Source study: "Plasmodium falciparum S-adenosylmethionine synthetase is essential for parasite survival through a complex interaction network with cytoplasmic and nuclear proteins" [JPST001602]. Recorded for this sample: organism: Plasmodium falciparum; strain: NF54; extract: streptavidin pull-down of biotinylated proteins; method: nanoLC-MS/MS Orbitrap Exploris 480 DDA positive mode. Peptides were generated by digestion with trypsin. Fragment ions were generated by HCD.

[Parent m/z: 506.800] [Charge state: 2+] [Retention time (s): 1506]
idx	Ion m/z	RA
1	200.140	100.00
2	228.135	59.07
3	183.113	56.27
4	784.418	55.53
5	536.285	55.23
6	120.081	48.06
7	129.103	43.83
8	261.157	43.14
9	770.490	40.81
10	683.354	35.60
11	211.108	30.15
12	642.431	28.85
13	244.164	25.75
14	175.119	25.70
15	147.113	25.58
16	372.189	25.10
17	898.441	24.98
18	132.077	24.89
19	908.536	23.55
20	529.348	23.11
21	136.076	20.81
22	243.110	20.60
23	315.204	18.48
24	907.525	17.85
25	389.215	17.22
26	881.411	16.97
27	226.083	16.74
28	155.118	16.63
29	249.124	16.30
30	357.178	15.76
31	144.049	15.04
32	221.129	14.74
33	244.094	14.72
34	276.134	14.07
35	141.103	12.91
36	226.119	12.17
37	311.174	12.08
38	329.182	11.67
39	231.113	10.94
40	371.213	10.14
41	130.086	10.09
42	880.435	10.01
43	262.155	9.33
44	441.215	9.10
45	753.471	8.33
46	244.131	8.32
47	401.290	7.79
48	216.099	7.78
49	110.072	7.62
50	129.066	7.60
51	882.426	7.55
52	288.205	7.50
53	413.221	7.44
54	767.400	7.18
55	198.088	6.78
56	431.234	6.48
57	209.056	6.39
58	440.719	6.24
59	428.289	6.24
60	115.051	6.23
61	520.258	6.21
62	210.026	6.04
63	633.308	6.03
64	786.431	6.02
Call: NQQIQLLR
Estimated confidence: 0.90
Mods: none | Chemical formula: C43H77N15O13 | Calculated mass: 1011.5825 Da | Intensity explained: 14% | Bond coverage: 6 of 7 | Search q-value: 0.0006 | Measured neutral mass: 1011.585 Da
Explained peaks: y1 at 175.119, b2-NH3 at 226.083, b2 at 243.110, y2 at 288.205, y3 at 401.290, y4 at 529.348, y5 at 642.431, y6-NH3 at 753.471, y6 at 770.490